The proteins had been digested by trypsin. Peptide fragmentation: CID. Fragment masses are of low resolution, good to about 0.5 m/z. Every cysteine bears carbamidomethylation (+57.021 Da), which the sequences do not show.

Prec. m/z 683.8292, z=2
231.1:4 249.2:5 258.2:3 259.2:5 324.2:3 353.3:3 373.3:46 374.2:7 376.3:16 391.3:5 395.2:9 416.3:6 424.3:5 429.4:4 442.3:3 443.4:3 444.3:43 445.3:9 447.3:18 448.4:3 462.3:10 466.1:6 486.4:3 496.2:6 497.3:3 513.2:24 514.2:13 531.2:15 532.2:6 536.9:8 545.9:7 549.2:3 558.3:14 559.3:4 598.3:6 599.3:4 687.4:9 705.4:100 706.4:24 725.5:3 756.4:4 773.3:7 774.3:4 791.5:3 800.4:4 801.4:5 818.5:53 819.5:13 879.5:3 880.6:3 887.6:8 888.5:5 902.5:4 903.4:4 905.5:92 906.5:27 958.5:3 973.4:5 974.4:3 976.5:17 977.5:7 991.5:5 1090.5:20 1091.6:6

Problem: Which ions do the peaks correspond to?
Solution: 376.3 = y3+ +TQK, 447.3 = y4+ +A, 705.4 = y6+ +EE, 353.3 = y6++, 818.5 = y7+ +I, 905.5 = y8+ +S, 976.5 = y9+ +A, 1090.5 = y10+ +N, 545.9 = y10++, 391.3 = b3+ +EFN, 462.3 = b4+ +A, 549.2 = b5+ +S, 791.5 = b7+ +IE, 991.5 = b9+ +EA, 258.2 = y2-NH3+, 429.4 = y4-H2O+, 558.3 = y5-H2O+, 687.4 = y6-H2O+, 800.4 = y7-H2O+, 801.4 = y7-NH3+, 887.6 = y8-H2O+, 958.5 = y9-H2O+, 259.2 = b2-H2O+, 373.3 = b3-H2O+, 444.3 = b4-H2O+, 531.2 = b5-H2O+, 773.3 = b7-H2O+, 973.4 = b9-H2O+, 249.2 = a2+, 448.4 = y4+ iso1, 706.4 = y6+ iso1, 819.5 = y7+ iso1, 906.5 = y8+ iso1, 977.5 = y9+ iso1, 1091.6 = y10+ iso1

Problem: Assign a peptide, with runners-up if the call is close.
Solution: EFNASIEEATQK - 0.99

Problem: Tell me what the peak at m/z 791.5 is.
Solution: m/z 791.5 = b7+; the first 7 residues (EFNASIE), charge 1+.

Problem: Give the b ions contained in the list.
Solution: b3, b4, b5, b7 and b9.

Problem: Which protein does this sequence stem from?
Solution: Protein-arginine deiminase C-terminal domain-containing protein (Bd1936, Q6MLS0, Bdellovibrio bacteriovorus), residues 429 to 440.